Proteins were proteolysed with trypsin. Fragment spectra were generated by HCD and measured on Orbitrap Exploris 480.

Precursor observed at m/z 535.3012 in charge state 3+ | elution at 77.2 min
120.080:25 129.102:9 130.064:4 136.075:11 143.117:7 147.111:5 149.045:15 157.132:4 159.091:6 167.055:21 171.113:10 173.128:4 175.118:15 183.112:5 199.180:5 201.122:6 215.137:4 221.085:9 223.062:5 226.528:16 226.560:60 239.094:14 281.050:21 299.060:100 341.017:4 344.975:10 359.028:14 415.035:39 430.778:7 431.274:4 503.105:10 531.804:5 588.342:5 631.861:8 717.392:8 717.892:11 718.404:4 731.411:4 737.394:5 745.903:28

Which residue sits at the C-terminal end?
Arginine, symbol R.

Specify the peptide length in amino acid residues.
15 residues.

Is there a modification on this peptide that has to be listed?
No, nothing to report.

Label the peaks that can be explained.
175.118 y1; 430.778 y7^2+; 531.804 y9^2+; 588.342 y10^2+; 631.861 y11^2+; 717.392 y13^2+; 745.903 y14^2+; 171.113 b2; 737.394 y14-NH3^2+; 143.117 a2; 120.080 imm F; 717.892 y13^2+ iso1

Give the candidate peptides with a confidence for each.
LGGNSLSDLLVFGRR
Certainty: firm, 99%

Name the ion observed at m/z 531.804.
Ion y9^2+ is the peak at m/z 531.804: the last 9 residues (SDLLVFGRR), charge 2+.

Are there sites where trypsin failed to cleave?
The peptide has 1, after R14.